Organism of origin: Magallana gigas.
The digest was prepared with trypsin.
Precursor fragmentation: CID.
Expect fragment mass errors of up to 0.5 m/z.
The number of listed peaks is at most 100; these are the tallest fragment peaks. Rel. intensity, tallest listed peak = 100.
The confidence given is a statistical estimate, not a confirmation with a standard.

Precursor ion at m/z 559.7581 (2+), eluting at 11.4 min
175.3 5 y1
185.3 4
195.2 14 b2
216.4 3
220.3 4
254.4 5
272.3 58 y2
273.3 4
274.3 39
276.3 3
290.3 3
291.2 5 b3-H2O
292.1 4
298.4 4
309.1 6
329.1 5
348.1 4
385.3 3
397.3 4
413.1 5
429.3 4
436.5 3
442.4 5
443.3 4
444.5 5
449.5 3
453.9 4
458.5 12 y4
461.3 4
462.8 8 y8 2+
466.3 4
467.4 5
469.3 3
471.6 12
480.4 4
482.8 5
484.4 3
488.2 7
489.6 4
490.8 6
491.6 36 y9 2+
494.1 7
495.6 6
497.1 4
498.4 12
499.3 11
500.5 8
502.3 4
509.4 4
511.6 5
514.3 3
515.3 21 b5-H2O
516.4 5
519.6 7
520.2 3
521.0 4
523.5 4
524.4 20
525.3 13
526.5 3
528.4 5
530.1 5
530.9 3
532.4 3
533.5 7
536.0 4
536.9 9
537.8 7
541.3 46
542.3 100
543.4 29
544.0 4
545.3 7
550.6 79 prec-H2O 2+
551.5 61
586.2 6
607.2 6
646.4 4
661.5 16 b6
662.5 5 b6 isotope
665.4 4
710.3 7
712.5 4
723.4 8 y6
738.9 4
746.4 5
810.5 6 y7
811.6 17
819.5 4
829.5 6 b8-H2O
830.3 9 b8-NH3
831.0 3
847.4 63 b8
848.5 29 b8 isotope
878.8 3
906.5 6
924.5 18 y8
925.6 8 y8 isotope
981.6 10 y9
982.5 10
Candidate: HGNSHQGEPR [good, 95%]
Mods: none | Calculated monoisotopic mass: 1117.5013 Da | Mass error: +0.3 ppm | Explained intensity: 38% | Bonds covered: 7 of 9 | Species: Homo sapiens | Stretches of unproven order: H5-Q6, G7-E8